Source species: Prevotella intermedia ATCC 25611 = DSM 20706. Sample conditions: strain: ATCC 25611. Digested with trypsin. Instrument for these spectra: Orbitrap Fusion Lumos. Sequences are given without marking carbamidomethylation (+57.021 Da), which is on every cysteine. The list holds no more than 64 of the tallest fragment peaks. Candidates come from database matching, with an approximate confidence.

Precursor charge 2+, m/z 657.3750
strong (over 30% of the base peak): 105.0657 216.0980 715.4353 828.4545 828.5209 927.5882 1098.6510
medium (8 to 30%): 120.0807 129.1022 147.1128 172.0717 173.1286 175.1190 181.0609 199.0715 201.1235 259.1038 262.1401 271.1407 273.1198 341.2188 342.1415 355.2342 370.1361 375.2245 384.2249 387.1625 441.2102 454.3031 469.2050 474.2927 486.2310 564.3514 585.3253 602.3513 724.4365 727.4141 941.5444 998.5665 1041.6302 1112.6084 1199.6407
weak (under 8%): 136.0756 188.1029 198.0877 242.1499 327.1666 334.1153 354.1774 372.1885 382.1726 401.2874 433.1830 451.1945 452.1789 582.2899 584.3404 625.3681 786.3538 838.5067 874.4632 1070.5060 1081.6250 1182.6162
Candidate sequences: {"SQGNVILQVLDK": "99%"}
Mods: none
Precursor error: +0.3 ppm
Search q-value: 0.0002
Measured neutral mass: 1312.735 Da
Termini: one end was not made by the enzyme
Annotated peaks: y1-H2O (129.1022), y1 (147.1128), GN internal (172.0717), a2 (188.1029), b2-H2O (198.0877), b2-NH3 (199.0715), b2 (216.0980), LQ internal (242.1499), y2 (262.1401), GNV internal (271.1407), b3 (273.1198), LQV internal (341.2188), ILQ internal (355.2342), b4-NH3 (370.1361), y3 (375.2245), GNVI internal (384.2249), b4 (387.1625), VILQ internal (454.3031), b5-NH3 (469.2050), y4 (474.2927), b5 (486.2310), b6-NH3 (582.2899), y5-H2O (584.3404), y5-NH3 (585.3253), y5 (602.3513), y6 (715.4353), y7 (828.5209), y8 (927.5882), y9 (1041.6302), y10-NH3 (1081.6250), y10 (1098.6510)